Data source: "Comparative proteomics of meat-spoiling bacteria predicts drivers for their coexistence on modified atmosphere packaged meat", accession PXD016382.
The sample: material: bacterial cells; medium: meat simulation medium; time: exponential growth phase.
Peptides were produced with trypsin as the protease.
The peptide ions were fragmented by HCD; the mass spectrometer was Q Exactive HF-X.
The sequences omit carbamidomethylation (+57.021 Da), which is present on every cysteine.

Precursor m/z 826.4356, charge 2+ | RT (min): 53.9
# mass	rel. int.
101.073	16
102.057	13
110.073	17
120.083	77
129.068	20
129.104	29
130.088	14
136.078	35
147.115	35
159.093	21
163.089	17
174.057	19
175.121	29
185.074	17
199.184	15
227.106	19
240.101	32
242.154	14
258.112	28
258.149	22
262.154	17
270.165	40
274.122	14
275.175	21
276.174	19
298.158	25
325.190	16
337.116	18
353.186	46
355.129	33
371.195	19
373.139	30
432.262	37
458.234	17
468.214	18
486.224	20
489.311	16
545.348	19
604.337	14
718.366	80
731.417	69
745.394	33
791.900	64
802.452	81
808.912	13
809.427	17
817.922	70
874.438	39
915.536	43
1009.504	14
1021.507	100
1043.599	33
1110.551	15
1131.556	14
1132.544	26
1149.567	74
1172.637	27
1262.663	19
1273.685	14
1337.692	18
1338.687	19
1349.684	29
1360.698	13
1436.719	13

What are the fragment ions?
101.073 is immonium Q, 102.057 is immonium E, 120.083 is immonium F, 175.121 is y1, 240.101 is int(AGE-H2O), 242.154 is int(LAG), 258.112 is int(AGE), 258.149 is int(GLS), 262.154 is y2, 274.122 is b3-H2O, 353.186 is int(EQL-H2O), 371.195 is int(EQL), 432.262 is y4, 545.348 is y5, 731.417 is y7, 745.394 is y14-H2O(2+), 802.452 is y8, 817.922 is parent-NH3(2+), 915.536 is y9, 1043.599 is y10, 1172.637 is y11, 1273.685 is y12

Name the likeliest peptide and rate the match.
GSFSTEQLAGEIGLSR, probable
Likely interfering peptide: ESSSIQFENDDLLR (2+), giving 874.438 is y7, 1021.507 is y8, 1149.567 is y9, 1349.684 is y11, 1436.719 is y12